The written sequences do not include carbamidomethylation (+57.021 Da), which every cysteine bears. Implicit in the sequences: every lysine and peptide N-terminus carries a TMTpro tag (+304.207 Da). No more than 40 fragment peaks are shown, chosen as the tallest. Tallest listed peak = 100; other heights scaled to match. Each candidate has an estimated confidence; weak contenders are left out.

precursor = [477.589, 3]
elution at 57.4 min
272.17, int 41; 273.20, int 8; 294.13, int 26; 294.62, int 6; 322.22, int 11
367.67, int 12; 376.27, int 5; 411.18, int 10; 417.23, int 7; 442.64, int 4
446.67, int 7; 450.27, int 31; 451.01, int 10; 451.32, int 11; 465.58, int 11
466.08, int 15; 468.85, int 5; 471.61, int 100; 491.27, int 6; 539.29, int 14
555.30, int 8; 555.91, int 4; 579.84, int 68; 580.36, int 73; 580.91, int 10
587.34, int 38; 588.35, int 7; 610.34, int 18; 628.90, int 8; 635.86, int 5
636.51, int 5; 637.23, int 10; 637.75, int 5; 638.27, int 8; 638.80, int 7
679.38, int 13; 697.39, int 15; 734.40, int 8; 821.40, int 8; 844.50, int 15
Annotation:
m/z 294.13: y4 2+
m/z 322.22: y2
m/z 367.67: y5 2+
m/z 376.27: b1
m/z 411.18: y6 2+
m/z 446.67: y7 2+
m/z 450.27: y3
m/z 471.61: prec-H2O 3+
m/z 491.27: b6 2+
m/z 539.29: b2
m/z 555.30: b7 2+
m/z 587.34: y4
m/z 588.35: y4 M+1
m/z 610.34: b3
m/z 628.90: b8 2+
m/z 679.38: b4-H2O
m/z 697.39: b4
m/z 734.40: y5
m/z 821.40: y6
m/z 844.50: b5
Rank 1: AYASFHQFR
Posterior probability: 99%
Runners-up: nothing close
PTMs: only the fixed ones | Formula: C61[13C]7H96N16[15N]2O16 | Matched intensity: 54% | Bond coverage: 8 of 8 | Protein: RNA polymerase sigma factor (KY5_5342, A0A291QEY1) | Position in protein: 127-135 | Neutral mass: 1429.745 Da

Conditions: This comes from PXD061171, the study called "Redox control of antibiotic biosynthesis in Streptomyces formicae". Sampled organism(s): Streptomyces formicae. The sample: material: whole-cell biomass; medium: SFM agar; time: 5 days growth. Protease: trypsin. Data were collected with CID fragmentation on Orbitrap Eclipse. The fragment scans are low resolution (about ±0.5 m/z).